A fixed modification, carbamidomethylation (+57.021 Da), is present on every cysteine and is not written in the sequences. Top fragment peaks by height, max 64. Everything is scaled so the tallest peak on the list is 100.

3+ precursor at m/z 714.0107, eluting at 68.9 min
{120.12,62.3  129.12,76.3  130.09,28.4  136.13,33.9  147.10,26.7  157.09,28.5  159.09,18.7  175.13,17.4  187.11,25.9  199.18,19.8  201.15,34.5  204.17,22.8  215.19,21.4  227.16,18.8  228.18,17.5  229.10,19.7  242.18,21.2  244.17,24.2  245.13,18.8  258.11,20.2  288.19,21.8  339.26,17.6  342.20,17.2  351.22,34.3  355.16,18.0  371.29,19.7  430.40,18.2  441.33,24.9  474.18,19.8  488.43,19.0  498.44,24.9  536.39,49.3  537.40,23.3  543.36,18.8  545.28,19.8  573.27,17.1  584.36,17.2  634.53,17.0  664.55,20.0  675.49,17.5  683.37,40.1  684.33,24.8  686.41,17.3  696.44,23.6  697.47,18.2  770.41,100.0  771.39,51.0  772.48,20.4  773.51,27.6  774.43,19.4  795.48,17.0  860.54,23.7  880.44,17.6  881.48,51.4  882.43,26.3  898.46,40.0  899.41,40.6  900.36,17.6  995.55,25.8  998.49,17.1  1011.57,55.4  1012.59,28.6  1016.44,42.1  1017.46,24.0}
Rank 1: GVADEATEQDILQSFGQFGK - confident
Modifications: none
Calculated monoisotopic mass: 2139.0120 Da
Precursor error: -0.8 ppm
Share of listed intensity explained: 47%
Bond coverage: 12 of 19
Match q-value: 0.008
Source protein: RRM domain-containing protein (A0A913YLB7)
Protein positions: 53-72
Taxon: Exaiptasia diaphana
Measured neutral mass: 2139.010 Da
Labelled peaks:
y1	147.10
y2	204.17
y3	351.22
y5	536.39
y6	683.37
y6 2+	342.20
y7	770.41
y8	898.46
y9	1011.57
y16 2+	899.41
b2	157.09
b6	543.36
b10	1016.44
y2-NH3	187.11
y8-H2O	880.44
a2 or y1-H2O	129.12
F immonium	120.12
y5 isotope	537.40
y7 isotope	771.39
y9 isotope	1012.59
b10 isotope	1017.46

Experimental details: Organism of origin: Exaiptasia diaphana. Sample conditions: material: host tissue fraction (symbionts removed). Proteins were cut into peptides with trypsin. The measurements used Orbitrap Fusion Lumos as the mass spectrometer and HCD for fragmentation. Low-resolution MS/MS; allow 0.5 m/z on fragment masses.